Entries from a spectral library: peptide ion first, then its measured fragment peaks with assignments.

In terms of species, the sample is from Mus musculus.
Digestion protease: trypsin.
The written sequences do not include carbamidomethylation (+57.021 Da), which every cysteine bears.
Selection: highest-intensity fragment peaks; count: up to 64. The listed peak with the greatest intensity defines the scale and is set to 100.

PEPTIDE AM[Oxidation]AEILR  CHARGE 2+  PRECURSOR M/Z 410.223
BEGIN PEAKS
101.071 3
102.055 6 <immonium E>
110.071 4
115.086 3
116.070 3
120.081 2
127.087 9
129.102 12
130.050 3
130.086 3
136.076 7
138.055 81
143.117 4
145.097 4
147.113 5
155.081 21 <b2-CH4SO>
158.093 6 <y1-NH3>
167.081 2
169.133 3
171.112 4
173.092 3
175.119 27 <y1>
187.144 7
191.083 3 <a2>
198.122 2
199.107 2
201.086 4
202.053 19
215.139 2
219.080 18 <b2>
226.119 5 <b3-CH4SO>
232.139 3
246.155 4
247.110 2
271.176 6 <y2-NH3>
288.203 8 <y2>
290.115 3 <b3>
314.171 6 <internal AEI>
325.159 5
342.705 18 <y6-CH4SO²⁺>
345.223 3
360.227 6
374.704 3 <y6²⁺>
378.224 24 <parent-CH4SO²⁺>
383.215 4
384.261 2 <y3-NH3>
385.181 2
389.181 3
401.287 16 <y3>
474.264 2
512.321 2 <y4-H2O>
520.270 3
525.285 2
530.329 23 <y4>
561.299 7
601.366 100 <y5>
611.352 7
649.317 3
684.399 4 <y6-CH4SO>
712.399 2
727.389 3
744.402 4
745.406 43
748.407 2 <y6>
END PEAKS
Confidence in the match: 0.99

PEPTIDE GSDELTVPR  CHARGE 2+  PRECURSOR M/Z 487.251
BEGIN PEAKS
101.071 6
102.055 11 <immonium E>
110.071 24
117.066 8 <a2>
120.081 17
127.050 13 <b2-H2O>
129.102 54
130.086 22
136.076 15
143.118 6
145.061 12 <b2>
147.113 27
158.092 5 <y1-NH3>
169.097 5
171.112 6
173.128 5 <internal TV-CO>
175.119 37 <y1>
181.097 7
183.113 9 <internal TV-H2O>
185.055 8
185.164 5
197.128 7 <internal VP>
199.179 5
201.123 13 <internal TV>
215.139 6 <internal LT>
217.081 12 <internal DE-CO>
228.133 5 <y4-NH3²⁺>
229.118 7
230.149 4
242.077 27 <b3-H2O>
244.092 7
244.166 6
245.076 27 <internal DE>
248.161 12
255.145 22 <y2-NH3>
260.088 10 <b3>
260.196 4
272.172 45 <y2>
285.981 6
312.153 5
316.673 5
332.108 6 <internal SDE>
361.135 8 <a4>
371.118 8 <b4-H2O>
371.240 23 <y3>
389.131 7 <b4>
403.228 6
427.024 14
460.239 6
472.288 100 <y4>
478.244 6 <parent-H2O²⁺>
567.361 6 <y5-H2O>
568.348 9 <y5-NH3>
585.371 66 <y5>
618.344 10
632.342 13
666.392 11
666.885 5
696.400 8 <y6-H2O>
714.417 29 <y6>
728.387 6
745.388 5
829.438 24 <y7>
860.411 10
END PEAKS
Confidence in the match: 0.99

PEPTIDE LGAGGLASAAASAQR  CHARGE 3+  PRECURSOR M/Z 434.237
BEGIN PEAKS
102.055 14
110.072 14
115.087 16 <internal AA-CO>
120.081 60
129.102 72
130.086 30
131.081 17 <internal AS-CO>
136.076 21
141.066 10 <internal AS-H2O>
143.081 15 <internal AA>
143.118 75 <a2>
144.066 15
147.113 55
159.077 23 <internal AS>
171.113 40 <b2>
175.119 45 <y1>
183.113 11
185.092 11
189.087 18
197.129 13
197.165 14
199.107 12
199.180 16
219.150 15
244.165 13
247.144 11
249.123 43
260.196 12
277.118 11
296.658 17
303.177 17 <y2>
304.165 18
305.171 22
311.171 11
328.198 16 <a5>
341.223 11
345.213 41
355.271 18
356.194 18 <b5>
359.193 20
374.213 32 <y3>
382.211 11
424.741 11
427.235 10
441.286 13
456.250 16
461.246 100 <y4>
468.356 15
469.277 17 <b6>
496.244 10
514.270 10 <y5-H2O>
532.283 100 <y5>
583.381 37
592.309 47
603.320 91 <y6>
609.334 27 <b8-H2O>
620.325 25
630.311 10
674.357 26 <y7>
680.365 14
717.374 13
761.391 23 <y8>
814.412 11 <y9-H2O>
832.427 13 <y9>
END PEAKS
Confidence in the match: 0.99

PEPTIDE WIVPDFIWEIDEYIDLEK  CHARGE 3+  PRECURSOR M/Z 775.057
BEGIN PEAKS
102.055 21 <immonium E>
104.053 13
110.072 23
120.081 76 <immonium F>
129.102 56 <y1-H2O>
130.065 33
130.086 17 <y1-NH3>
132.081 13
136.076 41 <immonium Y>
146.063 15
147.112 23 <y1>
159.077 13
159.091 100 <immonium W>
170.060 12
175.119 18
187.087 15
191.085 14
199.180 11
201.123 40 <internal ID-CO>
213.087 22 <internal PD>
215.138 11
217.083 11 <internal DE-CO>
229.118 25 <internal ID>
245.077 13 <internal DE>
254.149 16
258.144 15 <y2-H2O>
272.174 46 <a2>
284.125 20
299.103 12
299.173 11
300.169 39 <b2>
302.120 21
316.130 23 <internal WE>
358.162 12 <internal EID>
360.155 41 <internal PDF>
389.241 23 <y3>
392.182 12 <internal YID>
399.237 18 <b3>
408.141 10 <internal DEY>
445.242 14
473.240 28 <internal PDFI>
504.265 31 <y4>
581.332 11
617.348 28 <y5>
631.322 18
659.317 19 <internal PDFIW>
758.389 19 <b6>
759.416 23
772.399 21
780.407 34 <y6>
788.361 14 <internal PDFIWE>
823.393 12
871.473 14 <b7>
881.441 15
889.482 16
909.456 21 <y7>
1024.476 56 <y8>
1057.541 11 <b8>
1137.569 34 <y9>
1138.553 12
1266.608 11 <y10>
1333.229 12
1333.658 11
1452.694 12 <y11>
END PEAKS
Confidence in the match: 0.99